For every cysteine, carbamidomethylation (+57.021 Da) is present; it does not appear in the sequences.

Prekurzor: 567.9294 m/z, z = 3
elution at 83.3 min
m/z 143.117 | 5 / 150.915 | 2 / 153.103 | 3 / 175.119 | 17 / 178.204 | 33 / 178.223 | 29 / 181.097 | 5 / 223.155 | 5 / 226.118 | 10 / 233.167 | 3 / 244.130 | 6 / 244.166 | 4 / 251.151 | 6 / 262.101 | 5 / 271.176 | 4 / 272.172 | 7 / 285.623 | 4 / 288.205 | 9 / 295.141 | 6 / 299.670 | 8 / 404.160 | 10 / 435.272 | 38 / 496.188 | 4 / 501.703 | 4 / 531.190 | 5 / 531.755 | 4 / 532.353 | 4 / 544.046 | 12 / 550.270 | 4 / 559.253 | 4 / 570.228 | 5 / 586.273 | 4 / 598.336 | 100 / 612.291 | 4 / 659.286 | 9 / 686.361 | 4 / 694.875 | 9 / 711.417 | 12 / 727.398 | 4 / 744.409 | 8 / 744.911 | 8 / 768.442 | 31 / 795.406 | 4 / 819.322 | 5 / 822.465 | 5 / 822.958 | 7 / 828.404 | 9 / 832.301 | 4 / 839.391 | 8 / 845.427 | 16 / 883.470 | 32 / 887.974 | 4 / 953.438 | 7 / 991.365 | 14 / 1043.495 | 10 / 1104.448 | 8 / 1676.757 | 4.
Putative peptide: DKCPSACDGLYFLR
Estimated confidence: very strong
Modifications: only the fixed ones; Intensity explained: 57%; Bond coverage: 10 of 13; Precursor neutral mass: 1700.766 Da; Order not shown by the fragments: D1-K2, P4-A6
Fragment annotation: 175.12 -> y_1, 226.12 -> b_2-H2O, 244.13 -> b_2, 271.18 -> y_2-NH3, 285.62 -> b_5-H2O(2+), 288.21 -> y_2, 299.67 -> y_4(2+), 404.16 -> b_3, 435.27 -> y_3, 496.19 -> b_9(2+), 531.19 -> int PSACD, 570.23 -> b_5-H2O, 598.34 -> y_4, 659.29 -> b_6, 711.42 -> y_5, 768.44 -> y_6, 819.32 -> b_7, 883.47 -> y_7, 991.37 -> b_9, 1043.50 -> y_8, 1104.45 -> b_10

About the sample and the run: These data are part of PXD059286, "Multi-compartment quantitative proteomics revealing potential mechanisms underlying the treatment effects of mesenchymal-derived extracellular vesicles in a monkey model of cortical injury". Sample species: Macaca mulatta. Conditions of this sample: material: depleted plasma; health: cortical injury of primary motor cortex; time: 14 days after injury (before second infusion). The digesting enzyme was trypsin. The measurements used Orbitrap Fusion Lumos as the mass spectrometer and HCD for fragmentation.